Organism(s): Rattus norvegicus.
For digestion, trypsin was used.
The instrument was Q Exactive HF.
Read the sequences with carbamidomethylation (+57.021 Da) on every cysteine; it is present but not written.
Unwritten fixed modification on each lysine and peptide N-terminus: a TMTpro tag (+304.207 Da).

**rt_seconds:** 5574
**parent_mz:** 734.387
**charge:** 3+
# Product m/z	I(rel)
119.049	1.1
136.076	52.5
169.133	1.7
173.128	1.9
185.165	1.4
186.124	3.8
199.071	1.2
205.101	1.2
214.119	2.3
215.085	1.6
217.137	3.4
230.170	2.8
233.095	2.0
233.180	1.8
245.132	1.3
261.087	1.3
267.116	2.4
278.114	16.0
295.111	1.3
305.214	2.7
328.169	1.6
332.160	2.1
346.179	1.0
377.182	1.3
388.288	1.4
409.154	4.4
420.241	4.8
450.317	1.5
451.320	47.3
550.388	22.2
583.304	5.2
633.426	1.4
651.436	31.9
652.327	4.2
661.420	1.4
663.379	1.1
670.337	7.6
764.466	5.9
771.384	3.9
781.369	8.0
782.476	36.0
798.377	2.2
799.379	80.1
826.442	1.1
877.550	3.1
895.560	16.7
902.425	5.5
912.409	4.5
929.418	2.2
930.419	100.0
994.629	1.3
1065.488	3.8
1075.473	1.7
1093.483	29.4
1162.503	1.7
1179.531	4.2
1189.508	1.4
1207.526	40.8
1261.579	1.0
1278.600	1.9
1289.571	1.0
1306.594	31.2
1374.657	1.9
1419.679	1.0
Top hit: DYSEMYNVIMTVK - confident, 99%
Formula: C86[13C]14H159N17[15N]4O29S2
Calculated mass: 2200.1405 Da
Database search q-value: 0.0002
Protein: Sodium-dependent neutral amino acid transporter SLC6A17 (Slc6a17, P31662)
Residues: 401-413
Measured neutral mass: 2200.139 Da
Order taken from the database: none
Matched peaks: 930.419 b5; 799.379 b4; 136.076 immonium Y; 451.320 y1; 1207.526 b7; 782.476 y4; 651.436 y3; 1306.594 b8; 1093.483 b6; 550.388 y2; 895.560 y5; 278.114 int(YN); 781.369 b4-H2O; 670.337 b3; 764.466 y4-H2O; 902.425 a5; 583.304 b2; 420.241 b1; 912.409 b5-H2O; 409.154 int(MYN); 652.327 b3-H2O; 1179.531 a7; 771.384 a4; 1065.488 a6; 186.124 int(NV-CO); 217.137 int(IM-CO); 877.550 y5-H2O; 305.214 cleaved tag; 267.116 int(MY-CO); 214.119 int(NV); 233.095 int(MT); 1278.600 a8; 1075.473 b6-H2O; 328.169 int(IMT-H2O); 215.085 int(MT-H2O); 633.426 y3-H2O; 1189.508 b7-H2O; 994.629 y6; 377.182 int(YNV); 245.132 int(IM); 295.111 int(MY); 205.101 int(MT-CO); 346.179 int(IMT); 1419.679 b9; 1289.571 b8-NH3